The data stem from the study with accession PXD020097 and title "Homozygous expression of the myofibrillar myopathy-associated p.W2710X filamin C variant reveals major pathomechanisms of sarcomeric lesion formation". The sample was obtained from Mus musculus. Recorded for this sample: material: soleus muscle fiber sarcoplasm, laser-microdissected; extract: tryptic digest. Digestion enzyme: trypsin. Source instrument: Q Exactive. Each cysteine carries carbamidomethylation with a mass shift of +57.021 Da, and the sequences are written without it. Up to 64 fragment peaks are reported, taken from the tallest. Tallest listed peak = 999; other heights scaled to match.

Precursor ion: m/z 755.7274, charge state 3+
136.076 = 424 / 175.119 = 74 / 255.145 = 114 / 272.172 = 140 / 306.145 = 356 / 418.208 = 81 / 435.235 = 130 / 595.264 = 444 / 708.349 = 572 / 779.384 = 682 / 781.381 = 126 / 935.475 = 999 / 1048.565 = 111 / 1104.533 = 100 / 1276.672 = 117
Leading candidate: AAYLQGLNSADLLK[Formyl]ALCYPR
Confidence: 90%
Formula: C101H161N27O30S
Theoretical neutral mass: 2264.1623 Da
Error: -0.9 ppm
Bond coverage: 11 of 19
From protein: Myosin-2 (Myh2, G3UW82)
Organism: Mus musculus
Neutral mass: 2264.160 Da
Stretches of unproven order: A1-Y3, L4-A10
Peak identities:
Y immonium	136.08
y1	175.12
y2-NH3	255.15
y2	272.17
b3	306.15
y3-NH3	418.21
y3	435.24
y4	595.26
y5	708.35
y6	779.38
y7	935.48
y8	1048.57
b11	1104.53
y10	1276.67